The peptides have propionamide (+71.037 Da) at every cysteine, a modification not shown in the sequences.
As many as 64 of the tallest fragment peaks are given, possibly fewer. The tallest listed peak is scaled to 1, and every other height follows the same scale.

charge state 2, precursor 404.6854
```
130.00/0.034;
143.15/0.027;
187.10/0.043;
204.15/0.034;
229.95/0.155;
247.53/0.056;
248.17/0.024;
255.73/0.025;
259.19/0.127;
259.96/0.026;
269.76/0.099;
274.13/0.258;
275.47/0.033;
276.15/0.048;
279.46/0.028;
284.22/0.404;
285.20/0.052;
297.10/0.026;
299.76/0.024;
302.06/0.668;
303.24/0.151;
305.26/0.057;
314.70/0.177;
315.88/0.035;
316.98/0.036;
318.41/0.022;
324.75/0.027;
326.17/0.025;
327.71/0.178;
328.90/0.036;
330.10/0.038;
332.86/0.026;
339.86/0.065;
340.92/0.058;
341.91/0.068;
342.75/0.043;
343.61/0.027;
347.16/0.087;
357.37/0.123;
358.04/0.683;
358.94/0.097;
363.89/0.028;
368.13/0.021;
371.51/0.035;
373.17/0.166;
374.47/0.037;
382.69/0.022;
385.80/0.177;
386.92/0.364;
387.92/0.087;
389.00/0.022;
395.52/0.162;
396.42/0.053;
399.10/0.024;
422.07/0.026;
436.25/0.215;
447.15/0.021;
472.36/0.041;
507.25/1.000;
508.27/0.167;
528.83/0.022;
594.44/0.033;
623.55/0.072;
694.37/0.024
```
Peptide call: DWAMTGK - almost certain
Theoretical neutral mass: 807.3585 Da | Error: -2.8 ppm | Share of listed intensity explained: 46% | Backbone bonds with an ion: 5 of 6 | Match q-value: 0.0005 | Taxon: Eubacterium maltosivorans | Precursor neutral mass: 807.356 Da | Residues the ladder does not order: G6-K7
Annotated peaks:
```
130.00/0.034 = n/a;
143.15/0.027 = n/a;
187.10/0.043 = y2-NH3;
204.15/0.034 = y2;
229.95/0.155 = n/a;
247.53/0.056 = n/a;
248.17/0.024 = n/a;
255.73/0.025 = n/a;
259.19/0.127 = n/a;
259.96/0.026 = n/a;
269.76/0.099 = n/a;
274.13/0.258 = a2;
275.47/0.033 = n/a;
276.15/0.048 = n/a;
279.46/0.028 = n/a;
284.22/0.404 = b2-H2O;
285.20/0.052 = n/a;
297.10/0.026 = n/a;
299.76/0.024 = n/a;
302.06/0.668 = b2;
303.24/0.151 = n/a;
305.26/0.057 = y3;
314.70/0.177 = n/a;
315.88/0.035 = n/a;
316.98/0.036 = n/a;
318.41/0.022 = n/a;
324.75/0.027 = n/a;
326.17/0.025 = n/a;
327.71/0.178 = n/a;
328.90/0.036 = n/a;
330.10/0.038 = n/a;
332.86/0.026 = n/a;
339.86/0.065 = n/a;
340.92/0.058 = n/a;
341.91/0.068 = n/a;
342.75/0.043 = n/a;
343.61/0.027 = n/a;
347.16/0.087 = y6^2;
357.37/0.123 = n/a;
358.04/0.683 = n/a;
358.94/0.097 = n/a;
363.89/0.028 = n/a;
368.13/0.021 = n/a;
371.51/0.035 = n/a;
373.17/0.166 = b3;
374.47/0.037 = n/a;
382.69/0.022 = n/a;
385.80/0.177 = n/a;
386.92/0.364 = n/a;
387.92/0.087 = n/a;
389.00/0.022 = n/a;
395.52/0.162 = p-H2O^2;
396.42/0.053 = n/a;
399.10/0.024 = n/a;
422.07/0.026 = n/a;
436.25/0.215 = y4;
447.15/0.021 = n/a;
472.36/0.041 = n/a;
507.25/1.000 = y5;
508.27/0.167 = y5+i;
528.83/0.022 = n/a;
594.44/0.033 = n/a;
623.55/0.072 = n/a;
694.37/0.024 = n/a
```

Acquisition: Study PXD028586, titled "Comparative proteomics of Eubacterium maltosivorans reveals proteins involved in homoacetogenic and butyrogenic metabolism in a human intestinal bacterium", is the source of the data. Source species: Eubacterium maltosivorans. Eubacterium maltosivorans, a human intestinal acetogen, was grown on lactate plus acetate, on H2/CO2, or on glucose to find proteins involved in lactate use and in the Wood-Ljungdahl pathway. Cell proteomes from each growth condition (three biological replicates each) were compared. Proteolysis: trypsin. How were the spectra acquired? On LTQ Orbitrap, using CID. Fragment tolerance: 0.5 m/z.